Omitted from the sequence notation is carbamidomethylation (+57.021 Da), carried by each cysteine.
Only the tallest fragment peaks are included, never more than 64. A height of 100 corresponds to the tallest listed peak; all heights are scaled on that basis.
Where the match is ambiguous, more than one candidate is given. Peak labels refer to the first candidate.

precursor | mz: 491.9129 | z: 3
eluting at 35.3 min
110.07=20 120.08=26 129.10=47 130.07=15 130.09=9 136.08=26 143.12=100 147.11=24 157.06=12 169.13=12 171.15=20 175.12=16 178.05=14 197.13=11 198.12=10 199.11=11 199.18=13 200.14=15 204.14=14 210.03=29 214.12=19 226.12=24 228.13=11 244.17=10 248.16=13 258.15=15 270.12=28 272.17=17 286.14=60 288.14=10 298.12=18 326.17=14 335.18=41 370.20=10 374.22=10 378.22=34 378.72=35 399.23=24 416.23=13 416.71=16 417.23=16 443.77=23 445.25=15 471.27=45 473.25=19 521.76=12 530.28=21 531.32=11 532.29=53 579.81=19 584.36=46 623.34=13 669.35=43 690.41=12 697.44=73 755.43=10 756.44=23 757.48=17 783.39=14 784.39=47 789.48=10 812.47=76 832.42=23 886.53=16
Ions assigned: immonium H = 110.07 | immonium Y = 136.08 | y1 = 175.12 | int AAA = 214.12 | a2 = 288.14 | b2-18 = 298.12 | y7-18^2+ = 326.17 | y7^2+ = 335.18 | y4 = 374.22 | y8^2+ = 416.71 | y5 = 445.25 | y9^2+ = 473.25 | y10-17^2+ = 521.76 | y10^2+ = 530.28 | y6 = 532.29 | y11^2+ = 579.81 | y7 = 669.35 | y8 = 832.42
Call: EWVNLYHSAAAGR (confidence 99%)
Mods: none | Formula: C66H96N20O19 | Mass error: +0.5 ppm | Share of listed intensity explained: 26% | Backbone bonds with an ion: 9 of 12

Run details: The sample originates from Mus musculus. Proteolysis was carried out with trypsin. The mass spectrometer used was Orbitrap Eclipse, with HCD as the fragmentation method.